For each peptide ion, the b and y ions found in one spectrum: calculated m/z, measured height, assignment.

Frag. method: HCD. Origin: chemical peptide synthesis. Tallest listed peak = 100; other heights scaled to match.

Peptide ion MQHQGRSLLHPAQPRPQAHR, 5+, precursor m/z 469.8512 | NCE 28
175.12 14 y1
260.11 10 b2
386.55 100 y10 3+
396.87 5 b10 3+
431.24 26 y7 2+
452.90 7 b12 3+
469.73 89 b8 2+
495.27 41 y8 2+
526.28 21 b9 2+
530.79 38 y9 2+
579.32 64 y10 2+
594.81 20 b10 2+
608.33 8 y5
650.36 13 y17 3+
1051.55 11 b9

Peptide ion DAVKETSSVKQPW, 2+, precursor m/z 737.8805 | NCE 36
187.07 10 b2
205.10 18 y1
286.14 5 b3
302.15 100 y2
414.23 1 b4
430.21 2 y3
543.28 8 b5
558.30 2 y4
587.31 3 b11 2+
595.31 2 y10 2+
635.84 1 b12 2+
644.33 3 b6
680.37 1 y12 2+
818.39 2 b8
917.46 4 b9
932.48 1 y8
1045.55 4 b10
1061.53 1 y9
1173.61 6 b11
1189.62 1 y10

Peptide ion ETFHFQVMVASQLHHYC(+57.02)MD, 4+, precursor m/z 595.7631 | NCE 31
134.04 27 y1
265.09 36 y2
378.17 4 b3
395.68 7 b6 2+
425.12 28 y3
445.21 5 b7 2+
510.73 2 b8 2+
515.22 10 b4
552.22 3 y8 2+
560.27 13 b9 2+
588.18 7 y4
595.74 38 y9 2+
631.26 89 y10 2+
652.65 3 b16 3+
668.30 4 y16 3+
680.79 100 y11 2+
717.32 4 y17 3+
725.24 31 y5
746.31 60 y12 2+
790.35 33 b6
795.85 15 y13 2+
828.40 4 b14 2+
859.88 3 y14 2+
862.30 39 y6
889.42 29 b7
896.93 3 b15 2+
933.41 4 y15 2+
975.38 20 y7
1020.46 8 b8
1103.44 6 y8
1190.47 24 y9
1261.51 28 y10
1360.58 4 y11

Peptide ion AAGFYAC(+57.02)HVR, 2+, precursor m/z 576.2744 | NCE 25
143.08 13 b2
175.12 14 y1
200.10 14 b3
274.19 10 y2
347.17 13 b4
403.19 16 y6 2+
411.25 14 y3
476.73 21 y7 2+
505.24 100 y8 2+
510.23 7 b5
540.76 38 y9 2+
571.28 31 y4
581.27 4 b6
642.31 49 y5
741.30 2 b7
805.38 71 y6
878.36 8 b8
952.45 10 y7
977.43 7 b9
1009.47 32 y8
1080.50 2 y9

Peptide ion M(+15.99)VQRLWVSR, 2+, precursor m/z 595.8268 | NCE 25
175.12 100 y1
247.11 13 b2
262.15 48 y2
361.22 17 y3
375.17 14 b3
415.72 13 b6 2+
531.27 11 b4
547.30 21 y4
644.35 17 b5
660.38 19 y5
830.43 23 b6
929.50 40 b7
1016.53 55 b8

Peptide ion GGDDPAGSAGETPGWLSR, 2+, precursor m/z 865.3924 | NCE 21
175.12 5 y1
230.08 2 b3
262.15 12 y2
345.10 9 b4
375.24 18 y3
442.16 4 b5
513.19 21 b6
561.31 2 y4
570.22 13 b7
609.30 1 y12 2+
618.34 3 y5
657.25 19 b8
693.34 100 y14 2+
715.39 56 y6
728.28 23 b9
750.86 12 y15 2+
785.31 4 b10
808.37 2 y16 2+
816.44 28 y7
836.88 1 y17 2+
914.35 15 b11
945.48 6 y8
1002.50 33 y9
1015.40 24 b12
1073.54 22 y10
1160.57 11 y11
1169.47 1 b14
1217.59 19 y12
1288.63 5 y13
1355.55 6 b15
1385.68 4 y14
1468.63 4 b16
1555.67 1 b17

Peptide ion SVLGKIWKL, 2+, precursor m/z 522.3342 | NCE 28
132.10 7 y1
187.11 74 b2
260.20 16 y2
300.19 9 b3
344.23 2 y5 2+
357.21 2 b4
372.74 5 y6 2+
429.28 69 y7 2+
446.28 14 y3
456.79 3 b8 2+
478.82 7 y8 2+
559.36 8 y4
687.46 5 y5
744.48 60 y6
784.47 13 b7
857.56 100 y7
912.57 2 b8

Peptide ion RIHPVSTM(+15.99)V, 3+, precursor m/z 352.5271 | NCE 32
118.09 10 y1
204.13 9 b3 2+
252.66 14 b4 2+
270.19 26 b2
302.19 28 b5 2+
345.71 18 b6 2+
396.23 3 b7 2+
407.25 100 b3
450.24 2 y8 2+
603.37 9 b5
690.40 3 b6
791.45 2 b7

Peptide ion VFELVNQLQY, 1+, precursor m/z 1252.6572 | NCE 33
182.08 1 y1
247.14 47 b2
310.14 10 y2
376.19 100 b3
423.22 3 y3
489.27 74 b4
588.34 22 b5
702.38 12 b6
830.44 23 b7
943.52 7 b8

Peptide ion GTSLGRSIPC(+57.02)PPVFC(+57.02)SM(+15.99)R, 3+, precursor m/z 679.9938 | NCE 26
159.08 3 b2
175.12 4 y1
246.11 1 b3
358.65 1 y5 2+
409.19 2 y3
435.25 3 b9 2+
456.71 5 y7 2+
505.23 100 y8 2+
515.26 11 b10 2+
563.79 8 b11 2+
569.22 5 y4
585.25 1 y9 2+
612.31 4 b12 2+
633.78 11 y10 2+
659.35 4 b7
661.85 4 b13 2+
716.29 19 y5
772.43 37 b8
815.35 4 y6
869.48 2 b9
912.41 26 y7
932.43 1 b17 2+
940.45 7 y16 2+
1009.46 36 y8
1029.51 48 b10
1169.49 2 y9
1266.54 2 y10

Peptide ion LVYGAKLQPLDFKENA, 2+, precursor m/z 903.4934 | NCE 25
213.16 25 b2
461.24 19 y4
504.28 14 b5
608.30 47 y5
632.38 12 b6
687.37 11 y12 2+
715.89 14 y13 2+
723.33 13 y6
745.46 27 b7
797.42 54 y14 2+
801.95 100 b14 2+
836.41 8 y7
858.97 55 b15 2+
873.52 65 b8
933.47 79 y8
1083.66 19 b10
1198.68 47 b11
1345.75 21 b12

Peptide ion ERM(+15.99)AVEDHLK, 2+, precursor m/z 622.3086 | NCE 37
147.11 29 y1
260.20 38 y2
286.15 13 b2
397.26 20 y3
492.71 35 b8 2+
512.28 6 y4
732.33 12 b6
847.36 100 b7
984.42 21 b8

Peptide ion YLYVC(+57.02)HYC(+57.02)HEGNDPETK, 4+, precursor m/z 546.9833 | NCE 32
147.11 15 y1
237.63 1 y4 2+
248.16 49 y2
277.15 34 b2
377.20 3 y3
440.22 2 b3
474.26 100 y4
496.21 2 y12 3+
513.73 4 y9 2+
539.29 1 b4
549.55 12 y13 3+
582.57 14 y14 3+
589.28 3 y5
593.74 2 y10 2+
636.93 52 y15 3+
674.62 15 y16 3+
675.27 15 y11 2+
703.33 4 y6
743.80 19 y12 2+
760.35 19 y7
823.82 36 y13 2+
836.38 1 b6
856.34 6 b13 2+
873.35 16 y14 2+
889.39 12 y8
954.89 6 y15 2+
1026.45 3 y9
1186.48 3 y10
1349.54 4 y11